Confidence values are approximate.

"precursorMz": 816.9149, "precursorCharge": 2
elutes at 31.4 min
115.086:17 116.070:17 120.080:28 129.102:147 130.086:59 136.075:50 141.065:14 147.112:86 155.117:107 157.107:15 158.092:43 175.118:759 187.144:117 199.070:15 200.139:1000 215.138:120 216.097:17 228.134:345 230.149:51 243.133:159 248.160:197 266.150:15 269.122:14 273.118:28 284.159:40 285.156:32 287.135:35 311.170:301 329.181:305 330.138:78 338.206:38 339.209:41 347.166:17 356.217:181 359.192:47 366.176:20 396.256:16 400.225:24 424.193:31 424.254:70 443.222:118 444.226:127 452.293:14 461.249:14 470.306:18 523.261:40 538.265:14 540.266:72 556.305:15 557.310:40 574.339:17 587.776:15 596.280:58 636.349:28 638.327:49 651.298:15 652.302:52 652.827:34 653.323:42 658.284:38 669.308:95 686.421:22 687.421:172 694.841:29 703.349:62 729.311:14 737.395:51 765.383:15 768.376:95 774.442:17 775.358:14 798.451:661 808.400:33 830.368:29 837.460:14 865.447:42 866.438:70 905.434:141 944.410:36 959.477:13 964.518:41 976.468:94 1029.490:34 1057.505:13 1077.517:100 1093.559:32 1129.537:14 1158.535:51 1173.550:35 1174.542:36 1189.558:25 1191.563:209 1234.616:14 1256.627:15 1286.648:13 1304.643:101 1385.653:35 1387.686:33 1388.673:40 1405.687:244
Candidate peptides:
1. [+57.0215]-GITINTAHVEYETK [55%]
Peaks accounted for:
129.102  y1-H2O+
130.086  y1-NH3+
136.075  Imm-Y
147.112  y1+
187.144  internal-IT-CO
200.139  a2+
215.138  internal-IT
216.097  internal-NT
228.134  b2+
230.149  y2-H2O+
248.160  y2+
269.122  internal-NTA-H2O
287.135  internal-NTA
311.170  b3-H2O+
329.181  b3+
359.192  y3-H2O+
366.176  internal-HVE
424.193  internal-NTAH
424.254  b4-H2O+
540.266  y4+
556.305  b5+
587.776  y10-NH3++
596.280  y10++
651.298  y5-H2O+
652.827  y11++
653.323  y11++ 13C
669.308  y5+
694.841  y12-NH3++
703.349  y12++
768.376  y6+
808.400  precursor-NH3++
837.460  a8+
865.447  b8+
905.434  y7+
964.518  b9+
976.468  y8+
1077.517  y9+
1093.559  b10+
1173.550  y10-H2O+
1174.542  y10-NH3+
1191.563  y10+
1256.627  b11+
1286.648  y11-H2O+
1304.643  y11+
1385.653  b12+
1387.686  y12-H2O+
1388.673  y12-NH3+
1405.687  y12+

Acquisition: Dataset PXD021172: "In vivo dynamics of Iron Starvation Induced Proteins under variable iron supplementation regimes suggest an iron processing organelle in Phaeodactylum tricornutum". The sample was obtained from Phaeodactylum tricornutum. Conditions of this sample: material: cells. Protease for the digest: trypsin. The peptides were measured on Q Exactive Plus.